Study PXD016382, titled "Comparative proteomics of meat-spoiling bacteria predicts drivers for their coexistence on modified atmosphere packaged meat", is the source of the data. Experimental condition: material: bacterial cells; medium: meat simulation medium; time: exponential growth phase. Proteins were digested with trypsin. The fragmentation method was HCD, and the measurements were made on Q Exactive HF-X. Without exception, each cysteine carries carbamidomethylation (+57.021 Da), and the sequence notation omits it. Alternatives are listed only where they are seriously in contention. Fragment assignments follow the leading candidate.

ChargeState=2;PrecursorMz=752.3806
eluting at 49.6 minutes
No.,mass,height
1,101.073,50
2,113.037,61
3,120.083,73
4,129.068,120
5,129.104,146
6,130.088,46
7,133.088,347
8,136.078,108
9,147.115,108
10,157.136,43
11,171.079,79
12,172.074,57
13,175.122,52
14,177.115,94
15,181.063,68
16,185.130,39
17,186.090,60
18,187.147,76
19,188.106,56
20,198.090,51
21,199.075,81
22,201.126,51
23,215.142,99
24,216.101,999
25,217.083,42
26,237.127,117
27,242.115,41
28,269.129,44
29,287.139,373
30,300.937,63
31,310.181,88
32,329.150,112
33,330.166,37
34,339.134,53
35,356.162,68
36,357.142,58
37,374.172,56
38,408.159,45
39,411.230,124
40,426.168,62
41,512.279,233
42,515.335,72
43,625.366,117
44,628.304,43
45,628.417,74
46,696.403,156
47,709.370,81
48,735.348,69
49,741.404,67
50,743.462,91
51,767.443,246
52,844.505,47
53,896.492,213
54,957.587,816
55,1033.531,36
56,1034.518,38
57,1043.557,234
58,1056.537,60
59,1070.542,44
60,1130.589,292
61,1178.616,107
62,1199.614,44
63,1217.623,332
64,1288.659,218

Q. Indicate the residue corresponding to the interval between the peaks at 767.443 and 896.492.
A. Subtraction gives 129.049, which matches the residue mass of glutamate (E) (129.043).

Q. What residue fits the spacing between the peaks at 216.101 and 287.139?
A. A gap of 71.038 fits alanine (A), residue mass 71.037.

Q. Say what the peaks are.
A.
mz,ion
147.115,y1
310.181,y2
411.230,y3
512.279,y4
625.366,y5
696.403,y6
767.443,y7
896.492,y8
1043.557,y9
1130.589,y10
1217.623,y11
1288.659,y12
216.101,b2
287.139,b3
374.172,b4
129.104,y1-H2O
130.088,y1-NH3
1199.614,y11-H2O
198.090,b2-H2O
199.075,b2-NH3
269.129,b3-H2O
356.162,b4-H2O
357.142,b4-NH3
188.106,a2
157.136,internal-AL-CO
185.130,internal-AL
186.090,internal-NA
187.147,internal-LT-CO
215.142,internal-LT
120.083,F immonium
136.078,Y immonium

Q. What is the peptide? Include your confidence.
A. TNASSFEAALTTYK
Estimated probability: 0.99
Other contenders: none in contention

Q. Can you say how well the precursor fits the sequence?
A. +14.2 ppm, based on a calculated m/z of 752.3699.

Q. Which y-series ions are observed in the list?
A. y1, y2, y3, y4, y5, y6, y7, y8, y9, y10, y11 and y12.